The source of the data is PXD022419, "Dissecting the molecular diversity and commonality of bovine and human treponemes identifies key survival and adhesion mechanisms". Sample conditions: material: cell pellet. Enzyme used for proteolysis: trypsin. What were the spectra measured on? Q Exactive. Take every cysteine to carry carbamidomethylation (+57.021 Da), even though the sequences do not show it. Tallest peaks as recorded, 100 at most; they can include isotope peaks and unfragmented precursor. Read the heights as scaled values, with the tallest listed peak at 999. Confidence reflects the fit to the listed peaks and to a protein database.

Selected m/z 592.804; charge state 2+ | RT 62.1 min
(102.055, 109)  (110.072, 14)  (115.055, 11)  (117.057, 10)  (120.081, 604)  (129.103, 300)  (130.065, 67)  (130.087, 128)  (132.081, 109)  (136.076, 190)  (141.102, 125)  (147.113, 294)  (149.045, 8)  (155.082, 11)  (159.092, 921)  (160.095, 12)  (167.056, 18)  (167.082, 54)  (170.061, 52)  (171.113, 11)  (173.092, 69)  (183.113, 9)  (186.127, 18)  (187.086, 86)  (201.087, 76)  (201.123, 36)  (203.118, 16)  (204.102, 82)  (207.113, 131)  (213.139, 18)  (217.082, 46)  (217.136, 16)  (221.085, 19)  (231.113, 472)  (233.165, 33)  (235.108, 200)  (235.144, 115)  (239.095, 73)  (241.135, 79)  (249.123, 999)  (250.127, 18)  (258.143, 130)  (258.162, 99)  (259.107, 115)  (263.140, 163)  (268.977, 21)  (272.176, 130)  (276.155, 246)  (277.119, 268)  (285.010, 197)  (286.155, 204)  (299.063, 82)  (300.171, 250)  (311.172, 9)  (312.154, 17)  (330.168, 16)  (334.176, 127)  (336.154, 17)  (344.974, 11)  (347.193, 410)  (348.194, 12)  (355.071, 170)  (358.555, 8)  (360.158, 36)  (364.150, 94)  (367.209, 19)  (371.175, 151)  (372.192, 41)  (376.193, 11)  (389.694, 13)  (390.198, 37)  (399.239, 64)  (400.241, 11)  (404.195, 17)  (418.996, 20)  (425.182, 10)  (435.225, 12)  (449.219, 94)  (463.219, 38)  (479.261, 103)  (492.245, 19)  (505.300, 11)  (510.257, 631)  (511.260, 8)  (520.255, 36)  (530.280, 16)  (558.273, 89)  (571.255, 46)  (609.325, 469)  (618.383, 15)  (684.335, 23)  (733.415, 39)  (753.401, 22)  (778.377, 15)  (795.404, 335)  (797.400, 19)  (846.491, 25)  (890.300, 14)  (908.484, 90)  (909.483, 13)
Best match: EFLWVYAEK, 99%
Molecular formula: C59H81N11O15
Backbone bonds with an ion: 7 of 8
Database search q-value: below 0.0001
Protein match: Uncharacterized protein (TPHV1_310012, A0A0B7GV42)
Neutral mass: 1183.593 Da
Interpreted peaks:
102.055,a1
120.081,imm F
129.103,y1-18
130.087,y1-17
136.076,imm Y
147.113,y1
159.092,imm W
160.095,imm W isotope
173.092,int(AE-28)
201.087,int(AE)
207.113,int(YA-28)
235.108,int(YA)
235.144,int(VY-28)
249.123,a2
250.127,a2 isotope
258.143,y2-18
258.162,int(WV-28)
259.107,b2-18
263.140,int(VY)
272.176,int(LW-28)
276.155,y2
277.119,b2
286.155,int(WV)
300.171,int(LW)
330.168,y3-17
334.176,int(VYA)
347.193,y3
348.194,y3 isotope
364.150,int(YAE)
372.192,b3-18
389.694,y6-17^2
399.239,int(LWV)
400.241,int(LWV) isotope
449.219,int(WVY)
463.219,int(VYAE)
492.245,y4-18
510.257,y4
511.260,y4 isotope
520.255,int(WVYA)
558.273,b4-18
609.325,y5
778.377,y6-17
795.404,y6
908.484,y7
909.483,y7 isotope